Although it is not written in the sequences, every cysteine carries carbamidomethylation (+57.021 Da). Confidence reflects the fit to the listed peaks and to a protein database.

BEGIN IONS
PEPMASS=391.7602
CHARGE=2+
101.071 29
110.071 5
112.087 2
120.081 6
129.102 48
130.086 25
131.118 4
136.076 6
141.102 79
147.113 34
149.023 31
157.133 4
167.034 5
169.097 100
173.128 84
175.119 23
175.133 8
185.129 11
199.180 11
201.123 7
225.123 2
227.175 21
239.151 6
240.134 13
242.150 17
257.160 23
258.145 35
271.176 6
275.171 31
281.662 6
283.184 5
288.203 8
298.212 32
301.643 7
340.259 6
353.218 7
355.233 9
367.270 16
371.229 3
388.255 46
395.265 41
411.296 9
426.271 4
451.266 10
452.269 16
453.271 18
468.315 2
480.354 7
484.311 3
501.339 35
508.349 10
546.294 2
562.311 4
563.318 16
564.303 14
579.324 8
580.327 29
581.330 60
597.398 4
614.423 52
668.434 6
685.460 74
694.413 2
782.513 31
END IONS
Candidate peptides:
* PAIILQK 0.99
Matched intensity: 67% | Observed mass: 781.506 Da | Residues whose order the peaks leave open: none
What each peak is: 147.113 (y1) | 275.171 (y2) | 388.255 (y3) | 501.339 (y4) | 614.423 (y5) | 685.460 (y6) | 169.097 (b2) | 395.265 (b4) | 508.349 (b5) | 129.102 (y1-H2O) | 130.086 (y1-NH3) | 257.160 (y2-H2O) | 258.145 (y2-NH3) | 371.229 (y3-NH3) | 484.311 (y4-NH3) | 597.398 (y5-NH3) | 668.434 (y6-NH3) | 141.102 (a2) | 367.270 (a4) | 480.354 (a5) | 782.513 (parent) | 157.133 (internal-AI-CO) | 185.129 (internal-AI) | 199.180 (internal-II-CO) | 227.175 (internal-II) | 242.150 (internal-LQ) | 298.212 (internal-AII) | 340.259 (internal-IIL) | 355.233 (internal-ILQ) | 411.296 (internal-AIIL) | 468.315 (internal-IILQ) | 101.071 (imm. Q)

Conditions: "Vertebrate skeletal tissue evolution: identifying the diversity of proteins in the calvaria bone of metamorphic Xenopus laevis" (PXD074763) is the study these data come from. This one is from Xenopus laevis. The sample: material: calvaria bone (frontoparietal); time: stage NF60 (metamorphic tadpole). enzyme=trypsin. Spectra from Q Exactive HF-X. Note that fragments of known charge are reported as if singly charged.